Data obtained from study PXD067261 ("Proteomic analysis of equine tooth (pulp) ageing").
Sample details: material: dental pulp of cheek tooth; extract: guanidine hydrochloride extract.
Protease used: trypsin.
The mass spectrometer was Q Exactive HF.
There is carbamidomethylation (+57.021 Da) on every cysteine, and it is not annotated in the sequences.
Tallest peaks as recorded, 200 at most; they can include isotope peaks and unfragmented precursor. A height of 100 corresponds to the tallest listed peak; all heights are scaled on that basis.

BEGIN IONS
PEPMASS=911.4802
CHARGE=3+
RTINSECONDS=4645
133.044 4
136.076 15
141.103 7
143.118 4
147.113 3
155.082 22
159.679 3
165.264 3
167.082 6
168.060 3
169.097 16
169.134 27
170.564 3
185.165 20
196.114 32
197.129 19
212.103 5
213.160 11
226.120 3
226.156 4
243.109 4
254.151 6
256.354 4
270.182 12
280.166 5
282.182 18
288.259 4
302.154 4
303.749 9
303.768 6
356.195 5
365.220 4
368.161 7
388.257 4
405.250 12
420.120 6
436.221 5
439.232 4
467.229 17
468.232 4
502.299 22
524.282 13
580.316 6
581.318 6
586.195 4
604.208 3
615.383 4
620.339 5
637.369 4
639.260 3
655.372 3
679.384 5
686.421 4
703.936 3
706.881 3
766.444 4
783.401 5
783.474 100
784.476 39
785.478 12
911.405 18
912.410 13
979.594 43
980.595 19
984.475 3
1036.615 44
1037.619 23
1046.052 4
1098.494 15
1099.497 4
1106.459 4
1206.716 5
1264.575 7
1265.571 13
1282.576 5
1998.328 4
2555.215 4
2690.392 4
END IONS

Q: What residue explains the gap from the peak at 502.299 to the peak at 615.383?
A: The step is 113.084; leucine or isoleucine (L/I) has residue mass 113.084 and matches it.

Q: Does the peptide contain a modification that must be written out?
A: None to report.

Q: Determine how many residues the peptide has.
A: Residues: 27.

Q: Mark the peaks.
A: 147.113 (y1+); 388.257 (y4+); 502.299 (y5+); 615.383 (y6+); 686.421 (y7+); 783.474 (y8+); 979.594 (y10+); 1036.615 (y11+); 1206.716 (y13+); 213.160 (b2+); 270.182 (b3+); 580.316 (b5+); 679.384 (b6+); 1098.494 (b10+); 1282.576 (b12+); 766.444 (y8-NH3+); 1264.575 (b12-H2O+); 185.165 (a2+); 141.103 (internal PA-CO); 155.082 (internal GP); 169.097 (internal PA); 169.134 (internal PV-CO); 197.129 (internal PV); 243.109 (internal NGA); 254.151 (internal GPV); 282.182 (internal PAI); 302.154 (internal LMG); 356.195 (internal AING); 365.220 (internal PVPA); 368.161 (internal GYF); 420.120 (internal SGCD); 467.229 (internal VGYF); 524.282 (internal PAINGA); 133.044 (immonium C(cam)); 136.076 (immonium Y); 468.232 (internal VGYF iso1); 784.476 (y8+ iso1); 785.478 (y8+ iso2); 980.595 (y10+ iso1); 1037.619 (y11+ iso1); 1099.497 (b10+ iso1)

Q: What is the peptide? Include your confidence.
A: IVGYFVSGCDPSLMGIGPVPAINGALK
Confidence: 99%

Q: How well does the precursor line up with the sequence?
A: Calculated m/z: 911.4765; error: +4.0 ppm.

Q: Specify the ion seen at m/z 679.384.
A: Peak m/z 679.384 -> b6+: the first 6 residues (IVGYFV), charge 1+.

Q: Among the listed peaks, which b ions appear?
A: b2, b3, b5, b6, b10 and b12.

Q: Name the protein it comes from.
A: Mitochondrial 3-ketoacyl-CoA thiolase-like protein (ACAA2, K9K2H8), residues 279 to 305.